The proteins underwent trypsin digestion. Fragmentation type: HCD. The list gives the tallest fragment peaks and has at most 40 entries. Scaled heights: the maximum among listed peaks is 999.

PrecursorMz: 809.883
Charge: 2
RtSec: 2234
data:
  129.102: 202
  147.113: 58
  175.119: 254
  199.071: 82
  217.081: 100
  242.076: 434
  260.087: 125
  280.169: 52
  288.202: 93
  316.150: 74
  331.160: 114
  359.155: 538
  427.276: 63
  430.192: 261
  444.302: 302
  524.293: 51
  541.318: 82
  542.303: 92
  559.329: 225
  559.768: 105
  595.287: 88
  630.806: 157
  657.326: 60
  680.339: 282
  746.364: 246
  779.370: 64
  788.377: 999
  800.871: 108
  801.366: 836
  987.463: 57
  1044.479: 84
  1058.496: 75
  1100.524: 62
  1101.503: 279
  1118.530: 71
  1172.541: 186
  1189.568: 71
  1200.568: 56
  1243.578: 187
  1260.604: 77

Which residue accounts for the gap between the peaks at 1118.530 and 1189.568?
Taking the difference yields 71.038, in agreement with alanine (A), residue mass 71.037.

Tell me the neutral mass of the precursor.
It is 1617.751 Da, since (m/z − 1.00728) × 2 gives that value.

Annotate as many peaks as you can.
* 175.119 = y1
* 242.076 = b2-H2O
* 260.087 = b2
* 288.202 = y2
* 331.160 = a3
* 359.155 = b3
* 427.276 = y3-NH3
* 430.192 = b4
* 444.302 = y3
* 541.318 = y4-H2O
* 542.303 = y4-NH3
* 559.329 = y4
* 559.768 = y10++
* 595.287 = y11++
* 630.806 = y12++
* 657.326 = y5-NH3
* 680.339 = y13++
* 800.871 = parent-H2O++
* 801.366 = parent-NH3++
* 987.463 = y8-NH3
* 1044.479 = y9-NH3
* 1100.524 = y10-H2O
* 1101.503 = y10-NH3
* 1118.530 = y10
* 1172.541 = y11-NH3
* 1189.568 = y11
* 1243.578 = y12-NH3
* 1260.604 = y12

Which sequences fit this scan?
(+43.01)-SEVAAGGGSWDDRLR [99%]

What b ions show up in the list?
b2, b3 and b4.

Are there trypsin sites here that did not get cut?
The sequence shows 1: after R13.

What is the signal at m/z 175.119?
m/z 175.119 is assigned as y1, that is, the last residue (R), charge 1+.